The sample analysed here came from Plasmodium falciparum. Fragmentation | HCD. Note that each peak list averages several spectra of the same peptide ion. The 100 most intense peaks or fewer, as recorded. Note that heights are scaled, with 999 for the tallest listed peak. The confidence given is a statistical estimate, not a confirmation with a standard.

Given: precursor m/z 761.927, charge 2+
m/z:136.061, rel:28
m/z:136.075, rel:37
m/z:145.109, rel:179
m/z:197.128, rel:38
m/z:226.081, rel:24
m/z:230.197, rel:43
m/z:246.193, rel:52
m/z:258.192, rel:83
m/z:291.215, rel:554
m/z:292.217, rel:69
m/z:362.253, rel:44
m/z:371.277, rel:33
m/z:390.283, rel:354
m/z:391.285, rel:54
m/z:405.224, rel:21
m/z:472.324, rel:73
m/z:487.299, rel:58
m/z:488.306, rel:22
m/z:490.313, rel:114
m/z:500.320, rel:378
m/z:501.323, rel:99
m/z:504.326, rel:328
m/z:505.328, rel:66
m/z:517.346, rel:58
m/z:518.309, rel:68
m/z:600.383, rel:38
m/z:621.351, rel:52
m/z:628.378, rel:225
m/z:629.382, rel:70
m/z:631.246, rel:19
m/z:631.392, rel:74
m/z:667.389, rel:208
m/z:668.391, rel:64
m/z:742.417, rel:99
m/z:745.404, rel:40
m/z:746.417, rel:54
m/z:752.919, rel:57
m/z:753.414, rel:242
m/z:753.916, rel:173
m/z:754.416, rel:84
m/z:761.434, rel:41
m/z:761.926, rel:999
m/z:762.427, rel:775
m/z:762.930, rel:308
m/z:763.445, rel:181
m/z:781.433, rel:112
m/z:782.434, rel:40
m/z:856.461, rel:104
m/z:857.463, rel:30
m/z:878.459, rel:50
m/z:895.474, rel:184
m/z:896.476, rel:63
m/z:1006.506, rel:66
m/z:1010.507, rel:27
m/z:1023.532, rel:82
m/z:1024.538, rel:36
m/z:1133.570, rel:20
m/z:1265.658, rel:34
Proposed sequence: [+144.1021]-ILEQNNYNVK[+144.1021]
ID confidence: very strong, 99%
Molecular formula: C62[13C]6H111N17[15N]2O20; Calculated mass: 1521.8395 Da; Intensity explained: 87%; Bond coverage: 9 of 9; Residues the ladder does not order: none
Fragment assignments: immonium Y at 136.075, tag ion at 145.109, a1+ at 230.197, b1+ at 258.192, y1+ at 291.215, y1+ M+1 at 292.217, b2+ at 371.277, y2+ at 390.283, y2+ M+1 at 391.285, a3+ at 472.324, y3-NH3+ at 487.299, y3-NH3+ M+1 at 488.306, b3+ at 500.320, b3+ M+1 at 501.323, y3+ at 504.326, y3+ M+1 at 505.328, a4+ at 600.383, b4+ at 628.378, b4+ M+1 at 629.382, y4+ at 667.389, y4+ M+1 at 668.391, b5+ at 742.417, parent-H2O++ at 752.919, parent-NH3++ at 753.414, parent-NH3++ M+1 at 753.916, parent-NH3++ M+2 at 754.416, parent++ at 761.926, parent++ M+1 at 762.427, parent++ M+2 at 762.930, y5+ at 781.433, y5+ M+1 at 782.434, b6+ at 856.461, b6+ M+1 at 857.463, y6+ at 895.474, y6+ M+1 at 896.476, y7-NH3+ at 1006.506, y7+ at 1023.532, y7+ M+1 at 1024.538, b8+ at 1133.570, y9+ at 1265.658